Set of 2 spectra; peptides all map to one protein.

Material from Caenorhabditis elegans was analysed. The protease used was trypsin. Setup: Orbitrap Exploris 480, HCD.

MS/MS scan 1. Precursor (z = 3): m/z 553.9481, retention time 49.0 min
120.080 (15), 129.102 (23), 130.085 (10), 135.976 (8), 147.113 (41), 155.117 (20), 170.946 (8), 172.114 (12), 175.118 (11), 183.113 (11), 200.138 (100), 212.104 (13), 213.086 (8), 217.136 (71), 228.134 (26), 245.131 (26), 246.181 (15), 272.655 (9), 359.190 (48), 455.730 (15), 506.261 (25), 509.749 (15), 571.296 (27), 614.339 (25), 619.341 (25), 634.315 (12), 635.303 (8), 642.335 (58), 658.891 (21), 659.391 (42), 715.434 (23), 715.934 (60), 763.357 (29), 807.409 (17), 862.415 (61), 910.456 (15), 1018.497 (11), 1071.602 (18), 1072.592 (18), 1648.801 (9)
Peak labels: y1 at 147.113, y3 at 359.190, y4 at 506.261, y5 at 619.341, y7 at 807.409, y9 at 1018.497, y9(2+) at 509.749, b4 at 571.296, b5 at 642.335, b8 at 910.456, b8(2+) at 455.730, y1-18 at 129.102, y1-17 at 130.085, a5 at 614.339, F immonium at 120.080
Likeliest peptide: DRWLAPNGMLFPDK - high, 99%

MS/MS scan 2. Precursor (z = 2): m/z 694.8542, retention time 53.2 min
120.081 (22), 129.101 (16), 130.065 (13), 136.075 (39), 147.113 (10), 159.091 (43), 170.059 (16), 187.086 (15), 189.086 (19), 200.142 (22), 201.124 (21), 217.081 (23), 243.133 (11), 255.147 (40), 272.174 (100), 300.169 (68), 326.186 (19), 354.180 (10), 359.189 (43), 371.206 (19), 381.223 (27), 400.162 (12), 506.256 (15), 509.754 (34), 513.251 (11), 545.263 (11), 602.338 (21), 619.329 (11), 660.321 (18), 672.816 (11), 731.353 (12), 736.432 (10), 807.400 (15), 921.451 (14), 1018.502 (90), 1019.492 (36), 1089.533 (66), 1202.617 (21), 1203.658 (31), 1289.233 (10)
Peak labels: y1 at 147.113, y3 at 359.189, y4 at 506.256, y5 at 619.329, y7 at 807.400, y8 at 921.451, y9 at 1018.502, y9(2+) at 509.754, y10 at 1089.533, y10(2+) at 545.263, y11 at 1202.617, b2 at 300.169, b3 at 371.206, y1-18 at 129.101, a2 at 272.174, int. PNGM at 400.162, F immonium at 120.081, W immonium at 159.091
Likeliest peptide: WLAPNGMLFPDK - high, 99%

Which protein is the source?
Protein arginine N-methyltransferase 1 (prmt-1, Q9U2X0).

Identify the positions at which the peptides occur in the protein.
DRWLAPNGMLFPDK (159-172), WLAPNGMLFPDK (161-172).

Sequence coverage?
Of the 348 residues in the protein, the peptides cover 14, or 4%.